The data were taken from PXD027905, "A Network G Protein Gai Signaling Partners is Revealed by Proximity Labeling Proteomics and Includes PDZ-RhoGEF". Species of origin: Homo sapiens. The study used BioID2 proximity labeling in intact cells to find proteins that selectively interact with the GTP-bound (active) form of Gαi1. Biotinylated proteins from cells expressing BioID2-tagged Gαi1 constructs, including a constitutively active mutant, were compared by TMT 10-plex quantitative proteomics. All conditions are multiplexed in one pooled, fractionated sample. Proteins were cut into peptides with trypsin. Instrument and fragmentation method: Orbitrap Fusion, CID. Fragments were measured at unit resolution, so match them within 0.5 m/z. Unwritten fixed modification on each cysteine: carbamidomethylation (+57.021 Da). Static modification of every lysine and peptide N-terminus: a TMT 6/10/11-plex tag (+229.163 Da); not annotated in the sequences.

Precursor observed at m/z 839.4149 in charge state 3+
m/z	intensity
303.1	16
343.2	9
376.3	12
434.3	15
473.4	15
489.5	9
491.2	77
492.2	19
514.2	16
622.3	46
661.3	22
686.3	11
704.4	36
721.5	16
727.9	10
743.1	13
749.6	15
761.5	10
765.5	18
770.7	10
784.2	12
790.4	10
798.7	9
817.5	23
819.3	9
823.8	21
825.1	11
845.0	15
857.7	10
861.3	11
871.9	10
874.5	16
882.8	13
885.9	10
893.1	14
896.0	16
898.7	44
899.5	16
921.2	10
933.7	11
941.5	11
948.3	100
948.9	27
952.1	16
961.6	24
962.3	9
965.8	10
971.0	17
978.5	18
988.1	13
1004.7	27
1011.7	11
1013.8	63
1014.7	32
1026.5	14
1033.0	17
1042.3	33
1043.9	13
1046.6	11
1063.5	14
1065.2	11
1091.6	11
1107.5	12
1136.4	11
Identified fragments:
y2: 303.1
y3: 434.3
y4: 491.2
y4 M+1: 492.2
b3: 514.2
y5: 622.3
b4: 661.3
b12-H2O^2: 704.4
y6: 721.5
b15^2: 898.7
b16^2: 948.3
y8: 978.5
b17^2: 1013.8
b18^2: 1042.3
b8: 1063.5
y9: 1091.6
b19^2: 1107.5
Leading candidate: NAVFSPSMFGSALQEVMGMQR
Chance of being right: 0.99
PTMs: only the fixed ones
Calculated mass: 2515.2225 Da
Error: +0.2 ppm
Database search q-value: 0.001
Source protein: Rho GTPase-activating protein 39 (ARHGAP39, Q9C0H5)
Protein's organism: Homo sapiens
Neutral mass: 2515.223 Da
Stretches of unproven order: N1-V3, S5-M8, F9-A12, Q14-E15, Q20-R21